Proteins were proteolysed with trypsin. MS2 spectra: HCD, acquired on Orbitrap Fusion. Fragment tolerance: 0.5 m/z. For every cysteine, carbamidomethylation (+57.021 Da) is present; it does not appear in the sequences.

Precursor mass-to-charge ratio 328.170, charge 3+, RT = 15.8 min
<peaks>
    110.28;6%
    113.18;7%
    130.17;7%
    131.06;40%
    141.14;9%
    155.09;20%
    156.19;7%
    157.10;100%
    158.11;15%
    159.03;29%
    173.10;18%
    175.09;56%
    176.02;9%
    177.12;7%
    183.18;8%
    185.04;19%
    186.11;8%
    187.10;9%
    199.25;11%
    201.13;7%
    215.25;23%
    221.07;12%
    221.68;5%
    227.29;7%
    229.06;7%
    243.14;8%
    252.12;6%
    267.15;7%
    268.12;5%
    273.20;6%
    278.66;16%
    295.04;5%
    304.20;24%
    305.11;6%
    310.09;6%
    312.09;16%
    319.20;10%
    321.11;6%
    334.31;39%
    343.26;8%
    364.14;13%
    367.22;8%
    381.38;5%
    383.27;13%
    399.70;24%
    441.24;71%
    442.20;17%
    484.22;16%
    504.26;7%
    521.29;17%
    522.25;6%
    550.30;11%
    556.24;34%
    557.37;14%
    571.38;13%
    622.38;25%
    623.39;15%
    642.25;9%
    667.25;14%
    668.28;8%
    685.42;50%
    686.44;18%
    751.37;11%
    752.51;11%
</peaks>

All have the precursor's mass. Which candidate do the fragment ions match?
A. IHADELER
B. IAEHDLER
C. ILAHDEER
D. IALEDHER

Choice D (IALEDHER).

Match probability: 99%
Peak identities:
| m/z | ion |
|---|---|
| 157.10 | a2 or y1-H2O |
| 441.24 | y3 |
| 175.09 | y1 |
| 685.42 | y5 |
| 334.31 | y5-H2O²⁺ |
| 556.24 | y4 |
| 399.70 | y6²⁺ |
| 304.20 | y2 |
| 185.04 | b2 |
| 686.44 | y5 M+1 |
| 442.20 | y3 M+1 |
| 278.66 | y4²⁺ |
| 557.37 | y4 M+1 |
| 343.26 | y5²⁺ |